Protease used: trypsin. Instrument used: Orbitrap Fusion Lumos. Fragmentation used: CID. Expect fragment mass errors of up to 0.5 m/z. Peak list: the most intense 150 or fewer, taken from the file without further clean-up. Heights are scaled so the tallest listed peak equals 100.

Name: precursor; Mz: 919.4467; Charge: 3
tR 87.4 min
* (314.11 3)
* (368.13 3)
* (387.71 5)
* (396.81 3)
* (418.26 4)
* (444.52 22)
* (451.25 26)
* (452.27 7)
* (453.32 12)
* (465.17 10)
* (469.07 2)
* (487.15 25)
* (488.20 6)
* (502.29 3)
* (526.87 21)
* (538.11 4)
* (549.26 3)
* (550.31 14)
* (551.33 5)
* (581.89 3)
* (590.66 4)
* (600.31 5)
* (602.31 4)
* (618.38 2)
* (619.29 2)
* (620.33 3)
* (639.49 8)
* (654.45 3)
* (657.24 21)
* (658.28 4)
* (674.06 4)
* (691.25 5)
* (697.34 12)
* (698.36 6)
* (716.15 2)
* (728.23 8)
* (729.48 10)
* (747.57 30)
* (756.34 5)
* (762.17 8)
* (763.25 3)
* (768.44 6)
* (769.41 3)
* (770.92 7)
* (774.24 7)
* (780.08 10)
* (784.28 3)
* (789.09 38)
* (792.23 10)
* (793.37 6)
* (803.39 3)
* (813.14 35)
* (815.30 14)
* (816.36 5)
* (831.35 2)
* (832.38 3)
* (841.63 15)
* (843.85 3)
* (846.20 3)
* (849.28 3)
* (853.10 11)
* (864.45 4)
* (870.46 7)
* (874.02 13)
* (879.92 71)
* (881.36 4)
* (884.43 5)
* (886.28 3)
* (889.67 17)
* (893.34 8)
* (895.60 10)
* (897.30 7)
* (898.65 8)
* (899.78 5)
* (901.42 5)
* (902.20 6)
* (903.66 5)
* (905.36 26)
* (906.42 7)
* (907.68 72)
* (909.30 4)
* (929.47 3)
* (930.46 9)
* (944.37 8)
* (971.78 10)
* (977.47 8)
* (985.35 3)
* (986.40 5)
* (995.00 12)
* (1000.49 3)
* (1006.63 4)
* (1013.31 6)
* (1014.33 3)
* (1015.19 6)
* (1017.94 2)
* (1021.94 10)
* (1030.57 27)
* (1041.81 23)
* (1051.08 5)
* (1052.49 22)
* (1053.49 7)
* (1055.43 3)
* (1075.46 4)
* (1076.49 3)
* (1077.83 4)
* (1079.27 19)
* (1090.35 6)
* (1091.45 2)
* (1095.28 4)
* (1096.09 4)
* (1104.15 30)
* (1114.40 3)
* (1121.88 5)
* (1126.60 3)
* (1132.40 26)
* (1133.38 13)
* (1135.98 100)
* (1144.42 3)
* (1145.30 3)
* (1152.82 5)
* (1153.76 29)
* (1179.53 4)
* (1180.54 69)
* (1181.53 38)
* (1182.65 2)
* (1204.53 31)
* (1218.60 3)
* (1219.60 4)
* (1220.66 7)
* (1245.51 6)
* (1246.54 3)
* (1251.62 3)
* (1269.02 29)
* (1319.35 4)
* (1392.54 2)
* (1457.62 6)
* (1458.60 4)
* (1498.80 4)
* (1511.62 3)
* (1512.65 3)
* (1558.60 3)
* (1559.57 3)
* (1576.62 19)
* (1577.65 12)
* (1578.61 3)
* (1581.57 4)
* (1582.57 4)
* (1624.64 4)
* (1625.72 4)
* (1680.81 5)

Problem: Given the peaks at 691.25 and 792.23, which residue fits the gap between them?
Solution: The spacing of 100.98 matches threonine (T), whose residue mass is 101.05.

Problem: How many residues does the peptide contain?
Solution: 22 residues long.

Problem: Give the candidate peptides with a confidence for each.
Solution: (tmtpro)-C(cam)PETLFQPSFIGMESAGIHETT
Match confidence: very high
Other possibilities: none in contention

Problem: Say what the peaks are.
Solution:
ion	m/z
b5^2+	453.32
b1	465.17
y4	487.15
y4 isotope	488.20
b6^2+	526.87
y5	600.31
y6	657.24
y6 isotope	658.28
b3	691.25
y7	728.23
y15-H2O^2+	780.08
y15^2+	789.09
b4	792.23
b4 isotope	793.37
b11^2+	813.14
y8	815.30
y8 isotope	816.36
b12^2+	841.63
y16^2+	853.10
b5	905.36
b5 isotope	906.42
y9	944.37
b14^2+	971.78
b6	1052.49
b6 isotope	1053.49
y10	1075.46
y10 isotope	1076.49
b17^2+	1079.27
y11	1132.40
y11 isotope	1133.38
b18^2+	1135.98
b7	1180.54
b7 isotope	1181.53
b19^2+	1204.53
y12	1245.51
y12 isotope	1246.54
b20^2+	1269.02
y13	1392.54
b10	1511.62
b10 isotope	1512.65
y15	1576.62
y15 isotope	1577.65

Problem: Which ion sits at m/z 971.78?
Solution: It is b14^2+ at m/z 971.78: the first 14 residues (CPETLFQPSFIGME), charge 2+.

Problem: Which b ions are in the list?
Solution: b1, b3, b4, b5, b6, b7, b10, b11, b12, b14, b17, b18, b19 and b20.

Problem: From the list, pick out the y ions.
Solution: y4, y5, y6, y7, y8, y9, y10, y11, y12, y13, y15 and y16.

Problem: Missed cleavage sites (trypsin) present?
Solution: It has none.